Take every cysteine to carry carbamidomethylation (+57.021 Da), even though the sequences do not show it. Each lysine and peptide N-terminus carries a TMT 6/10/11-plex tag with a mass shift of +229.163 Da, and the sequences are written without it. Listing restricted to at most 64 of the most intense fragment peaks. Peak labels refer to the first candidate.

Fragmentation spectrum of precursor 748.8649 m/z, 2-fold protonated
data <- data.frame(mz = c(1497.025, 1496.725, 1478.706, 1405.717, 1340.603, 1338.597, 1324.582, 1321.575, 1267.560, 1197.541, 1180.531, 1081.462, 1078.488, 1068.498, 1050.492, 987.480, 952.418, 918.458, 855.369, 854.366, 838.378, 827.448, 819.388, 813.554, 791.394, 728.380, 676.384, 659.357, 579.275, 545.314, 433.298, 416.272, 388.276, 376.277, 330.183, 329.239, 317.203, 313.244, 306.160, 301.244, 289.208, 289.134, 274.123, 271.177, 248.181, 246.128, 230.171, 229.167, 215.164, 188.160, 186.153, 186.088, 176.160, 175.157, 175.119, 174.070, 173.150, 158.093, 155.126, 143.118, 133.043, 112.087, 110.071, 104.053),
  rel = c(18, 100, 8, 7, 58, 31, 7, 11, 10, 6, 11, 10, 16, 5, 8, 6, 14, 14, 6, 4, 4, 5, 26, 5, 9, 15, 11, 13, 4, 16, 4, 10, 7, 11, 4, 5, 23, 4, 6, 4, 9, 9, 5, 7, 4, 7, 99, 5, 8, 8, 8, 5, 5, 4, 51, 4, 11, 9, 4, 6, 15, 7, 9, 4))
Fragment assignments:
y1 175.119
y2 306.160
y4 579.275
y6 838.378
y7 952.418
y8 1081.462
y9 1180.531
b1 317.203
b2 416.272
b3 545.314
b4 659.357
b5 819.388
b6 918.458
b7 1078.488
y1-NH3 158.093
y2-NH3 289.134
a1 289.208
a2 388.276
a5 791.394
a7 1050.492
precursor 1496.725
M immonium 104.053
R-NH3 immonium 112.087
C(cam) immonium 133.043
whole tag 230.171
Candidate sequences:
  SVENCVCIMR [99%]
Chemical formula: C57[13C]4H106N17[15N]O19S3; Precursor error: +0.3 ppm; Cleavages seen: 9 of 9; Protein match: Splicing regulator ARVCF (ARVCF, O00192); Location: 567-576; Measured neutral mass: 1495.715 Da; Order not fixed by the main ion series: none

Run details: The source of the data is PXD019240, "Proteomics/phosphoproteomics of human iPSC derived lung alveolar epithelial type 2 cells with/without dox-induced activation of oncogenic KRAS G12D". The sample analysed here came from Homo sapiens. The sample: strain: iPSC line with NKX2-1 GFP and SFTPC tdTomato reporters; material: iPSC-derived alveolar epithelial type 2 cells; genotype: doxycycline-inducible KRAS G12D in AAVS1; extract: whole proteome; tmt mix: doxycycline vs vehicle. Enzymatic digestion was performed using trypsin. The mass spectrometer was Q Exactive HF-X. The peak lists were processed by MaxQuant, which moves fragments of known charge to their 1+ m/z.